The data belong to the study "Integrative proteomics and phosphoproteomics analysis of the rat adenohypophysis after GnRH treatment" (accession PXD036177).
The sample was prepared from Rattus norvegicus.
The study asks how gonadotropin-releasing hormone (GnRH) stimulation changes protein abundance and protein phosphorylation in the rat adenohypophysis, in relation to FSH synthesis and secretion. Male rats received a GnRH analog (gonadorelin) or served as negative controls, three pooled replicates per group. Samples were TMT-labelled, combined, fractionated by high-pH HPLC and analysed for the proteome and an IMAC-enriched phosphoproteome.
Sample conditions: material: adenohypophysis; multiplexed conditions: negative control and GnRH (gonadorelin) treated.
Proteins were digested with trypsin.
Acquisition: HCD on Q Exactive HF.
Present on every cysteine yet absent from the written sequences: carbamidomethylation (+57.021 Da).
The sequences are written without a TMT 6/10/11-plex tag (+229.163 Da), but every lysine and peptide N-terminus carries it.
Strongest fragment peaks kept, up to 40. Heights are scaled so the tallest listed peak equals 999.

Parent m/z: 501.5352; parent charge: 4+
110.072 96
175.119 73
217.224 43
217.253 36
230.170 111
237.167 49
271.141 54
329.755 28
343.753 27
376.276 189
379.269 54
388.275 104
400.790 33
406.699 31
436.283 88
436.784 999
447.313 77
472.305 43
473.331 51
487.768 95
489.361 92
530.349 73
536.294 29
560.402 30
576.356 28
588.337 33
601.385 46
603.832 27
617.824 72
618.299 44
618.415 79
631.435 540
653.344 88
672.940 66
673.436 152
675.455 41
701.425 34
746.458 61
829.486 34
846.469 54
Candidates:
  YRPEAQPYAPAGPK [99%]
Mods: only the fixed ones
Molecular formula: C87[13C]8H145N21[15N]2O24
Calculated monoisotopic mass: 2002.1042 Da
Mass error: +3.7 ppm
Cleavages seen: 9 of 13
Source protein: Tight junction protein ZO-1 (Tjp1, A0A0G2K2P5)
Neutral mass: 2002.112 Da
Residues the ladder does not order: Y1-A5
Interpreted peaks:
110.072 96 unassigned
175.119 73 unassigned
217.224 43 unassigned
217.253 36 unassigned
230.170 111 intact tag
237.167 49 y2++
271.141 54 unassigned
329.755 28 unassigned
343.753 27 unassigned
376.276 189 y1
379.269 54 unassigned
388.275 104 unassigned
400.790 33 unassigned
406.699 31 unassigned
436.283 88 unassigned
436.784 999 unassigned
447.313 77 unassigned
472.305 43 unassigned
473.331 51 y2
487.768 95 b6++
489.361 92 unassigned
530.349 73 y3
536.294 29 b7++
560.402 30 unassigned
576.356 28 unassigned
588.337 33 unassigned
601.385 46 y4
603.832 27 unassigned
617.824 72 b8++
618.299 44 unassigned
618.415 79 unassigned
631.435 540 unassigned
653.344 88 b9++
672.940 66 unassigned
673.436 152 unassigned
675.455 41 unassigned
701.425 34 unassigned
746.458 61 unassigned
829.486 34 unassigned
846.469 54 b5